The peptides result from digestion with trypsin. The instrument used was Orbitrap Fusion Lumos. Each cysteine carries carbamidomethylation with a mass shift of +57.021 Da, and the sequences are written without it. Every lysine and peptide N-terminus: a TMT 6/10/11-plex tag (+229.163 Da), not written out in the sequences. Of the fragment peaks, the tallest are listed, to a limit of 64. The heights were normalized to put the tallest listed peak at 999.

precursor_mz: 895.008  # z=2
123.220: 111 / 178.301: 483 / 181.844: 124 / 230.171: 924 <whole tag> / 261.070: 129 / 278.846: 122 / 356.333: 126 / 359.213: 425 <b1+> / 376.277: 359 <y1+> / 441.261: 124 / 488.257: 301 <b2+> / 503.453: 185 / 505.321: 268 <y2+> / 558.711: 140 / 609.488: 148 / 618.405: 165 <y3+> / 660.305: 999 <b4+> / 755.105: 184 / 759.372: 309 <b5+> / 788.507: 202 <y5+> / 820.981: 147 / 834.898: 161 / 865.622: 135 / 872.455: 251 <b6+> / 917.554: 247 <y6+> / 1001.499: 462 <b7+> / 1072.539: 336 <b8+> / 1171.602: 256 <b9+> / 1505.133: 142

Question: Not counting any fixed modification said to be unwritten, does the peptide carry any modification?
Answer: No modifications to list.

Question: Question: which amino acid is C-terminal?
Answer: That is lysine (K).

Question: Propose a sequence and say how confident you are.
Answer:
1. EEGDVLEAVLEK (very strong)

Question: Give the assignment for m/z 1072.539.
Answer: It is b8+ at m/z 1072.539: the first 8 residues (EEGDVLEA), charge 1+.

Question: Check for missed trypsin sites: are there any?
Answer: No missed sites.

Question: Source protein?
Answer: Reticulon-3 (Rtn3, Q9ES97), residues 617 to 628.

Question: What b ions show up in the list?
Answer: b1, b2, b4, b5, b6, b7, b8 and b9.